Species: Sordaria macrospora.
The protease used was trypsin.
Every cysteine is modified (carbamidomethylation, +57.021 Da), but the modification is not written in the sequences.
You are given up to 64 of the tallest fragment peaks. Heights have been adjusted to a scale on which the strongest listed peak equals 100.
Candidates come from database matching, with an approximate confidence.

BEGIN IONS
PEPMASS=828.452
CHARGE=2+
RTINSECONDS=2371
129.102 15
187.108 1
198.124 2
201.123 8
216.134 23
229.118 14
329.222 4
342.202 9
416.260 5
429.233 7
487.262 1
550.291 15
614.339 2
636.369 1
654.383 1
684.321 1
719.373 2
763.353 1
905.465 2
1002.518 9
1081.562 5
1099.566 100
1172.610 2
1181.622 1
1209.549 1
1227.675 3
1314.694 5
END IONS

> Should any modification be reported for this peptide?
Negative.

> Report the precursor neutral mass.
Using (m/z − 1.00728) × 2, the mass is 1654.889 Da.

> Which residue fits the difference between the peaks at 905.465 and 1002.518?
The spacing comes out at 97.053. That corresponds to proline (P), residue mass 97.053.

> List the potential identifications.
DIISKPPSVTSDAAVR - near certain

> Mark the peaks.
1099.566 -> y11 | 216.134 -> internal SK | 550.291 -> y11 2+ | 229.118 -> b2 | 342.202 -> b3 | 1002.518 -> y10 | 201.123 -> a2 | 429.233 -> b4 | 1314.694 -> y13 | 416.260 -> y4 | 1081.562 -> y11-H2O | 1227.675 -> y12 | 905.465 -> y9 | 614.339 -> y12 2+ | 198.124 -> internal SK-H2O | 719.373 -> y7 | 654.383 -> b6 | 187.108 -> internal SV | 636.369 -> b6-H2O

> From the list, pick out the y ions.
y4, y7, y9, y10, y11, y12 and y13.

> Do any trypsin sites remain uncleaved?
No site was missed.